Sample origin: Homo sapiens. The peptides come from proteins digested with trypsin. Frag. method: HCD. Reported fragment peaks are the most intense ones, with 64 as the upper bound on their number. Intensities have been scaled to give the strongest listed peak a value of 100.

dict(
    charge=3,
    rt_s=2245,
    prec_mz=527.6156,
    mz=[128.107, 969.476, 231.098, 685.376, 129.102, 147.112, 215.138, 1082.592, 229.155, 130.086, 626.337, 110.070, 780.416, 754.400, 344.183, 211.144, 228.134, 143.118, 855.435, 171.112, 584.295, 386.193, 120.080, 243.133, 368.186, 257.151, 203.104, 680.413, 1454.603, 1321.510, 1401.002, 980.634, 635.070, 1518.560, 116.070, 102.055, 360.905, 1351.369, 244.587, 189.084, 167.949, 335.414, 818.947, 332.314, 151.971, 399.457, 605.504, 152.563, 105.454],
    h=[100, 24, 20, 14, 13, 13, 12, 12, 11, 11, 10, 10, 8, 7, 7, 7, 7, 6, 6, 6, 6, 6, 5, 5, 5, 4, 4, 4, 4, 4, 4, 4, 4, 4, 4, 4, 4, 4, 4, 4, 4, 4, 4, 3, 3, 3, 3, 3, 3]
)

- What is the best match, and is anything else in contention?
  1. [Acetyl]-LTEIINTQHENVK | high

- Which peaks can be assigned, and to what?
  147.112 → y1 +K
626.337 → y5
855.435 → y7 +TQ
969.476 → y8 +N
257.151 → b2 +[Acetyl]-LT
386.193 → b3 +E
129.102 → y1-18
130.086 → y1-17
368.186 → b3-18
128.107 → a1
229.155 → a2
203.104 → internal TE-28
215.138 → internal EI-28
228.134 → internal IN
231.098 → internal TE
243.133 → internal EI
344.183 → internal TEI
102.055 → immonium E
110.070 → immonium H

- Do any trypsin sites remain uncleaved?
  Missed sites: 0.